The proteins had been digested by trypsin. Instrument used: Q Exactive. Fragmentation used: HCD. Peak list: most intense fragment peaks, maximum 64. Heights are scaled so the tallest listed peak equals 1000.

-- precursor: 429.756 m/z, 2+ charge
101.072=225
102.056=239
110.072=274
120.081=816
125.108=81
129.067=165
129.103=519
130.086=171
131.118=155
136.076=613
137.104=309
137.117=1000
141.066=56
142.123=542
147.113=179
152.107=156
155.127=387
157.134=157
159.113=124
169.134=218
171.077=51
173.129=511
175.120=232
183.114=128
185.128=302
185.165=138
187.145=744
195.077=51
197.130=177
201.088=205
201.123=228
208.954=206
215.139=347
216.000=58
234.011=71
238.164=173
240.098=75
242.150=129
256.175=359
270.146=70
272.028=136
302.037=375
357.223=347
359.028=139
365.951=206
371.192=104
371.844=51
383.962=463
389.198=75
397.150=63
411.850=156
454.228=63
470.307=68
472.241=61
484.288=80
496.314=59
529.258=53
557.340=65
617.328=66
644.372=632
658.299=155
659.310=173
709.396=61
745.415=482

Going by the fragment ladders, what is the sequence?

A neutral mass of 857.497 Da follows from the precursor at m/z 429.756 with charge 2+.

y series, reading in from the C-terminus, initial value water plus a proton (19.018):
y1 155.127: +136.109 = K(+8.01)
y2 256.175: +101.048 = T
y3 357.223: +101.048 = T
y4 470.307: +113.084 = L/I
y5 557.340: +87.033 = S
y6 644.372: +87.032 = S
y7 745.415: +101.043 = T
Intact peptide (MH+) less the final y ion: 113.09 = L/I

Matched to LTSSLTTK[Label:13C(6)15N(2)], 857.495 Da calc. The steps do not tell L from I, so the letters chosen there are not shown by the ladders.

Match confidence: 95%
Identified fragments: 137.117 [y1-H2O], 155.127 [y1], 187.145 [a2], 197.130 [b2-H2O], 215.139 [b2], 238.164 [y2-H2O], 256.175 [y2], 357.223 [y3], 371.192 [b4-H2O], 470.307 [y4], 557.340 [y5], 644.372 [y6], 745.415 [y7]